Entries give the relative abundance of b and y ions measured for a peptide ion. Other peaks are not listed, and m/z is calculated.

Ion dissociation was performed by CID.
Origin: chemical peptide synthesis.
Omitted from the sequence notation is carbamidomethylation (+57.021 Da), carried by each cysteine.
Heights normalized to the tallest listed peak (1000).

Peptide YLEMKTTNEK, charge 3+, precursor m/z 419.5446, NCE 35
147.113|14 [y1]
246.127|6 [y4(2+)]
276.155|4 [y2]
277.155|308 [b2]
296.650|18 [y5(2+)]
333.170|10 [b5(2+)]
360.698|33 [y6(2+)]
390.198|20 [y3]
406.197|62 [b3]
426.218|85 [y7(2+)]
434.218|1 [b7(2+)]
490.740|1000 [y8(2+)]
491.239|591 [b8(2+)]
491.246|591 [y4]
537.238|18 [b4]
547.282|719 [y9(2+)]
555.760|4 [b9(2+)]
592.294|109 [y5]
665.333|27 [b5]
720.389|78 [y6]
766.380|1 [b6]
851.429|10 [y7]
867.428|1 [b7]
981.471|1 [b8]

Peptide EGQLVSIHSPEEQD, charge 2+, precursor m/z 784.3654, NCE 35
262.103|49 [y2]
315.130|67 [b3]
391.146|29 [y3]
421.170|4 [y7(2+)]
428.214|68 [b4]
476.248|3 [b9(2+)]
520.189|11 [y4]
524.775|5 [b10(2+)]
527.282|194 [b5]
570.762|6 [y10(2+)]
589.296|13 [b11(2+)]
614.314|44 [b6]
617.241|147 [y5]
627.304|11 [y11(2+)]
653.817|86 [b12(2+)]
691.333|89 [y12(2+)]
704.273|140 [y6]
717.847|654 [b13(2+)]
727.398|55 [b7]
841.332|247 [y7]
864.457|111 [b8]
951.489|99 [b9]
954.416|132 [y8]
1041.448|1000 [y9]
1048.542|12 [b10]
1140.517|191 [y10]
1177.585|116 [b11]
1253.601|47 [y11]
1306.627|205 [b12]
1381.659|2 [y12]

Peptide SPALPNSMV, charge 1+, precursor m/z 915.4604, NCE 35
256.129|1 [b3]
336.159|14 [y3]
369.213|19 [b4]
450.202|4 [y4]
466.266|8 [b5]
547.254|1000 [y5]
580.309|31 [b6]
660.339|201 [y6]
667.341|63 [b7]
731.376|17 [y7]
798.381|264 [b8]
828.428|16 [y8]

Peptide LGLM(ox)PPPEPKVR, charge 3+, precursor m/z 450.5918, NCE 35
171.113|14 [b2]
175.119|5 [y1]
250.171|85 [y4(2+)]
274.187|9 [y2]
284.197|53 [b3]
314.692|1 [y5(2+)]
363.219|35 [y6(2+)]
402.282|16 [y3]
411.745|181 [y7(2+)]
431.232|250 [b4]
460.272|1000 [y8(2+)]
499.335|59 [y4]
528.285|12 [b5]
533.789|353 [y9(2+)]
538.794|1 [b10(2+)]
588.328|2 [b11(2+)]
590.331|53 [y10(2+)]
618.842|235 [y11(2+)]
625.338|13 [b6]
628.378|5 [y5]
722.391|1 [b7]
725.430|44 [y6]
822.483|13 [y7]
851.433|24 [b8]
919.536|12 [y8]